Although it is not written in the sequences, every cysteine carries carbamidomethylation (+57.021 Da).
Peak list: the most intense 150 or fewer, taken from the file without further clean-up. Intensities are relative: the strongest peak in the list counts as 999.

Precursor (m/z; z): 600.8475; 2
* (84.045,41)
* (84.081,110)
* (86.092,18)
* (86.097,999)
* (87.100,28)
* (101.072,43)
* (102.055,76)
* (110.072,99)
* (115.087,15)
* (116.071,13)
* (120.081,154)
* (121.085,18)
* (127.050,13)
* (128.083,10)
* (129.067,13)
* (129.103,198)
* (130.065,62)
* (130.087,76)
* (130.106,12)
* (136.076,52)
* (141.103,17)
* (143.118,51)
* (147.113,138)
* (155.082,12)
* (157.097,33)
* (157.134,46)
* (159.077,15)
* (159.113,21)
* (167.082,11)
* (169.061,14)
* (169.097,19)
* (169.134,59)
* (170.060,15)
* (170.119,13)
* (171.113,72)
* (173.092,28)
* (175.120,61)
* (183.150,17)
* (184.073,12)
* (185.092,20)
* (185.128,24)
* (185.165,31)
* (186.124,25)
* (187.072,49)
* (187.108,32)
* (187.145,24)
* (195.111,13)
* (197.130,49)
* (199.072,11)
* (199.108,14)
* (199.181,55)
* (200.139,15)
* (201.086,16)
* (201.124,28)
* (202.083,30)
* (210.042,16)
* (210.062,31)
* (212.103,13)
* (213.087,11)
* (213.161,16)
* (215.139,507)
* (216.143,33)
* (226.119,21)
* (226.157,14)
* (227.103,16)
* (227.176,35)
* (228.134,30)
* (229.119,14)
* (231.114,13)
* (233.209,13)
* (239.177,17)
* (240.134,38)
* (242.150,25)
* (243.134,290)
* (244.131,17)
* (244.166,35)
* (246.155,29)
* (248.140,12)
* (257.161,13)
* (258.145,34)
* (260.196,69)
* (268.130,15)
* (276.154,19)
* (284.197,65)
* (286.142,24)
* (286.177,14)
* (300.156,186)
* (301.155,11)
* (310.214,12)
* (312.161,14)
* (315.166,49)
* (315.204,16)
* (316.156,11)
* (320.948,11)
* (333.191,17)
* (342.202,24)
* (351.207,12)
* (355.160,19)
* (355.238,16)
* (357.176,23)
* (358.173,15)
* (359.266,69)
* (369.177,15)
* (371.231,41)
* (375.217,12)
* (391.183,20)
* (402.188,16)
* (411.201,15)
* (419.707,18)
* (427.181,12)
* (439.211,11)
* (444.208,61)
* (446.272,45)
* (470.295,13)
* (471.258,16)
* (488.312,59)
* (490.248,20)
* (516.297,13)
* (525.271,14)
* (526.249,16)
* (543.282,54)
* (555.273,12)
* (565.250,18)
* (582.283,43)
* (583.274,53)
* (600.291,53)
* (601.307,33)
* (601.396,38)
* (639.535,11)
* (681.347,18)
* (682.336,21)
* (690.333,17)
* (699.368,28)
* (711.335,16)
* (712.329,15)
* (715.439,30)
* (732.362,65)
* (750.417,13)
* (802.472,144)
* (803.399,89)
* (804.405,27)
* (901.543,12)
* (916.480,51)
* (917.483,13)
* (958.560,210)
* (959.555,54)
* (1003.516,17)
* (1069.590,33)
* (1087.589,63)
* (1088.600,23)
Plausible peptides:
#1 IEGVSNLEVIK | 99%
Modifications: none | Formula: C53H93N13O18 | Monoisotopic mass: 1199.6762 Da | Error: +3.6 ppm | Bonds covered: 9 of 10 | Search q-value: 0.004 | Organism: Caenorhabditis elegans | Specificity: one end was not made by the enzyme | Residues the ladder does not order: N6-L7
Fragment assignments: immonium E-H2O 84.045 | immonium K-NH3 84.081 | immonium L/I 86.097 | immonium L/I iso1 87.100 | immonium E 102.055 | y1-H2O 129.103 | y1-NH3 130.087 | y1-H2O iso1 130.106 | y1 147.113 | internal GV 157.097 | internal EG-CO 159.077 | internal VS-CO 159.113 | internal EG-H2O 169.061 | internal VS-H2O 169.097 | internal SN-H2O 184.073 | internal VI-CO 185.165 | internal EG 187.072 | internal VS 187.108 | internal NL-CO 200.139 | internal EV-CO 201.124 | internal SN 202.083 | internal VI 213.161 | a2 215.139 | a2 iso1 216.143 | internal GVS-H2O 226.119 | internal NL 228.134 | internal EV 229.119 | b2 243.134 | internal GVS 244.131 | y2 260.196 | internal EGV-H2O 268.130 | internal EGV 286.142 | b3 300.156 | internal SNL 315.166 | internal LEV 342.202 | internal NLE 357.176 | internal GVSN 358.173 | y3 359.266 | internal SNLE 444.208 | y4-H2O 470.295 | y4 488.312 | b6-H2O 582.283 | b6-NH3 583.274 | y6 715.439 | y7 802.472 | y8 901.543 | y9 958.560 | y9 iso1 959.555 | y10-H2O 1069.590 | y10 1087.589 | y10 iso1 1088.600

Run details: Species in the dataset: Caenorhabditis elegans and Homo sapiens. Protein cleavage by trypsin. Instrument: Q Exactive HF; fragmentation: HCD.